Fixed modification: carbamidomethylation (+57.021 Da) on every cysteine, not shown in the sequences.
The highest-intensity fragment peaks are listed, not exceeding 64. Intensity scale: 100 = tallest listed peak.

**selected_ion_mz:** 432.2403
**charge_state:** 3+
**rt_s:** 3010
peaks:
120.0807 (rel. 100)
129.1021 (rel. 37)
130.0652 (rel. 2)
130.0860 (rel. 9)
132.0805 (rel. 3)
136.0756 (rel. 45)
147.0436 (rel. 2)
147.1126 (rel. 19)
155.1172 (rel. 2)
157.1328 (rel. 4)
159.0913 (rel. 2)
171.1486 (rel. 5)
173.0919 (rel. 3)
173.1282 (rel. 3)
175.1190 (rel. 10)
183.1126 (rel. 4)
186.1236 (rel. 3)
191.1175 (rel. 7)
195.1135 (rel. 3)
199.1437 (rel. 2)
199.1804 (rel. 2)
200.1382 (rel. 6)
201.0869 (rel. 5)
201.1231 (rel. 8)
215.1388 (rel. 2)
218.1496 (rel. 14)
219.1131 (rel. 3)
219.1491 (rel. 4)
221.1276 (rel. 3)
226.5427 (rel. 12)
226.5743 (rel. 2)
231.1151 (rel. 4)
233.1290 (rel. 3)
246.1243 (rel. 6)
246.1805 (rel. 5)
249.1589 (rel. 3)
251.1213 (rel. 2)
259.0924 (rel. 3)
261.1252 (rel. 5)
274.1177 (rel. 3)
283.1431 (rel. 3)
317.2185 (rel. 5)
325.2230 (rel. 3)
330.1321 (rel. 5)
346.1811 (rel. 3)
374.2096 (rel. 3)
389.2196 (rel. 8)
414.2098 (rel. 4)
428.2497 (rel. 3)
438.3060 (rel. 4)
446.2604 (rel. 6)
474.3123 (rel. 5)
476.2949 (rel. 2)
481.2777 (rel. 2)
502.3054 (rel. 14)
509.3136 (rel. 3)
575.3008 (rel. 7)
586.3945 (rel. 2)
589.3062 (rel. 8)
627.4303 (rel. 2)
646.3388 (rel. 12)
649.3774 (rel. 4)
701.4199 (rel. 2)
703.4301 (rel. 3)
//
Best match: KLM(+15.99)LFAEEVAK
Estimated probability: 99%
Calculated mass: 1293.7003 Da
Error: -0.9 ppm
Matched intensity: 63%
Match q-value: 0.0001
Source protein: Acetyltransferase (Ferpe_1603, H9UDR9)
Protein positions: 136-146
Organism: Fervidobacterium pennivorans
Neutral mass: 1293.699 Da
Stretches of unproven order: K1-M3
Fragment ions:
mz,ion
120.0807,F immonium
129.1021,y1-H2O
147.1126,y1
218.1496,y2
502.3054,b4
646.3388,y6
130.0860,y1-NH3
201.1231,y2-NH3
389.2196,b3
575.3008,y5
191.1175,int(FA-CO)
446.2604,y4
200.1382,y2-H2O
261.1252,int(LM(+15.99))
474.3123,a4
201.0869,int(AE)
317.2185,y3
330.1321,int(AEE)
649.3774,b5
438.3060,b4-CH4SO
428.2497,y4-H2O
259.0924,int(EE)
219.1131,int(FA)
325.2230,b3-CH4SO
173.0919,int(AE-CO)
195.1135,b3^2+
374.2096,int(LM(+15.99)L)

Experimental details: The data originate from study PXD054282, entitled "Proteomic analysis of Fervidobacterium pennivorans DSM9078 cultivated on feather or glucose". Sample organism: Fervidobacterium pennivorans DSM 9078. Conditions of this sample: strain: DSM 9078; genome: CP003260. Proteins were digested with trypsin. The mass spectrometer used for acquisition was Orbitrap Exploris 480.